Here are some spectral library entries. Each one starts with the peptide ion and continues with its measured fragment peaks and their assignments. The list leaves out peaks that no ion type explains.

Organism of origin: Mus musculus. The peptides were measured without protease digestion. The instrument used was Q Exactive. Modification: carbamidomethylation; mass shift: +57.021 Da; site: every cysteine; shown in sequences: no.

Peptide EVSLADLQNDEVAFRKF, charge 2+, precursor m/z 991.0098
101.071   6 [immonium Q]
102.055   11 [a1]
120.080   14 [immonium F]
201.123   100 [a2]
211.107   10 [b2-H2O]
229.118   41 [b2]
242.150   10 [internal-LQ]
294.182   17 [y2]
298.140   82 [b3-H2O]
300.155   14 [internal-LAD]
316.150   40 [b3]
387.187   42 [internal-SLAD]
411.223   35 [b4-H2O]
450.281   27 [y3]
482.260   21 [b5-H2O]
500.276   12 [b5]
597.357   12 [y4]
615.298   12 [b6]
668.383   61 [y5]
683.858   17 [y11^2]
896.497   40 [y7]
1011.519   24 [y8]
1125.555   87 [y9]
1253.632   21 [y10]
1481.713   77 [y12]
1552.753   53 [y13]
Chance of being right: 99%